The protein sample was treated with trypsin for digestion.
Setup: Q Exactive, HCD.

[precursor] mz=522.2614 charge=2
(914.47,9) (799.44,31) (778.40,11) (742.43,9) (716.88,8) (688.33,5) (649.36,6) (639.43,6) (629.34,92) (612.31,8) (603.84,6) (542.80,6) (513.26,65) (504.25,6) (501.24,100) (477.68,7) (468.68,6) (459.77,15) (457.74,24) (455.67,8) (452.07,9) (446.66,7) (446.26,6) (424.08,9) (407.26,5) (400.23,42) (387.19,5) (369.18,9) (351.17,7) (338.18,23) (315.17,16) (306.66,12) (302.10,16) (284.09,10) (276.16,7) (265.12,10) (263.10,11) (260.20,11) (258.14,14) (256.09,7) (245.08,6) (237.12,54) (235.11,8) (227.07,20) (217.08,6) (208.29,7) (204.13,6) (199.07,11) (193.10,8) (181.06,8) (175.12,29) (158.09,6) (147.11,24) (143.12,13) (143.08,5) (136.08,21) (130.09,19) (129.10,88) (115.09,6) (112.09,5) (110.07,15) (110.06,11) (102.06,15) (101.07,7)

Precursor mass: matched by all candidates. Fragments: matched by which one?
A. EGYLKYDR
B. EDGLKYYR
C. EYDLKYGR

Best fit: B

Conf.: confident, 99%
What each peak is: {"y3": 501.24, "y4": 629.34, "precursor-H2O^2+": 513.26, "y6^2+": 400.23, "y6": 799.44, "y1": 175.12, "y7^2+": 457.74, "y2": 338.18, "imm. Y": 136.08, "b2-H2O": 227.07, "b3": 302.10, "y4^2+": 315.17, "a1": 102.06, "y4-NH3^2+": 306.66, "b3-H2O": 284.09, "y7": 914.47, "y5": 742.43, "y4-NH3": 612.31, "a2": 217.08, "b2": 245.08, "y1-NH3": 158.09, "b6-H2O": 688.33, "imm. R-NH3": 112.09}